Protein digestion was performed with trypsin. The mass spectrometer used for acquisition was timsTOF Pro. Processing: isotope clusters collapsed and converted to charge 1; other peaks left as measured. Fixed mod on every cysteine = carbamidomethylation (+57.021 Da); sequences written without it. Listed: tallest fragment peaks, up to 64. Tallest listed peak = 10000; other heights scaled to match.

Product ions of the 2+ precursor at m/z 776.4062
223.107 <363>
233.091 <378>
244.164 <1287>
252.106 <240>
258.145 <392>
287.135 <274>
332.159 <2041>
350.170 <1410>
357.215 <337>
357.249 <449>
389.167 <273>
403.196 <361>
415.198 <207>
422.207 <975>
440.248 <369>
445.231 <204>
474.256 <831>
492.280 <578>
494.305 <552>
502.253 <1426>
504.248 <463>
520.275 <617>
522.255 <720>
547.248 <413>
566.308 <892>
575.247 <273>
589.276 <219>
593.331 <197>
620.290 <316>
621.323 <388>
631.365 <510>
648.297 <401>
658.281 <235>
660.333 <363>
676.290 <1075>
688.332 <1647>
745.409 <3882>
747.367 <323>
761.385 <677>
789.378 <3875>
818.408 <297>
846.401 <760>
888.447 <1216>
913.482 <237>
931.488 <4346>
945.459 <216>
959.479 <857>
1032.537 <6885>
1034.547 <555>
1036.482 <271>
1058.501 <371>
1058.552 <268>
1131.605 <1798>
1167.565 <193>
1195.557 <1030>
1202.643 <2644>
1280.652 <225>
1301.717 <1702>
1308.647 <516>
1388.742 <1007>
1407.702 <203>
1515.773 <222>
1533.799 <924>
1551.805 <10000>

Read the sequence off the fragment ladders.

Precursor m/z 776.4062, charge 2+, neutral mass 1550.798 Da.

Take water plus a proton (19.018) as the start and read the y series from the C-terminus:
y2 244.164: +225.146 = a mass that would fit K + P
y3 357.249: +113.085 = L/I
y4 494.305: +137.056 = H
y5 631.365: +137.060 = H
y? 745.409: +114.044 = a gap consistent with N, or G + G
y? 931.488: +186.079 = W
y? 1032.537: +101.049 = T
y? 1131.605: +99.068 = V
y? 1202.643: +71.038 = A
y? 1301.717: +99.074 = V
y? 1388.742: +87.025 = S
Last y ion to whole peptide (MH+): 163.06 = Y

The b ladder begins at 1.007 (a proton) and is read from the N-terminus:
b? 350.170: +349.163 = an unassigned stretch
b? 520.275: +170.105 = a mass that would fit A + V, or G + L/I
b? 621.323: +101.048 = T
b? 1058.501: +437.178 = an unassigned stretch
b? 1195.557: +137.056 = H
b? 1308.647: +113.090 = L/I
(MH+ - H2O) less the final b ion: 225.15 = a mass that would fit K + P

Sequence with mass gaps: YSVAVTW(114.044 Da)HHL(225.146 Da). I and L are not distinguished.

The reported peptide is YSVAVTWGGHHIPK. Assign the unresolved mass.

- GG: calculated 114.043, observed 114.044
- PK: calculated 225.148, observed 225.146
Calculated mass 1550.799 Da; observed 1550.798 Da.

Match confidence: 99%
Fragment ions:
mz,ion
223.107,a2
233.091,b2-H2O
244.164,y2
252.106,internal-GGH
258.145,internal-SVA
332.159,b3-H2O
350.170,b3
357.215,internal-SVAV
357.249,y3
389.167,internal-GGHH
403.196,b4-H2O
445.231,internal-GHHI
492.280,a5
494.305,y4
520.275,b5
566.308,y10(2+)
589.276,b11-H2O(2+)
593.331,a6
621.323,b6
631.365,y5
745.409,y7
931.488,y8
1032.537,y9
1058.501,b10
1131.605,y10
1167.565,a11
1195.557,b11
1202.643,y11
1280.652,a12
1301.717,y12
1308.647,b12
1388.742,y13
1551.805,parent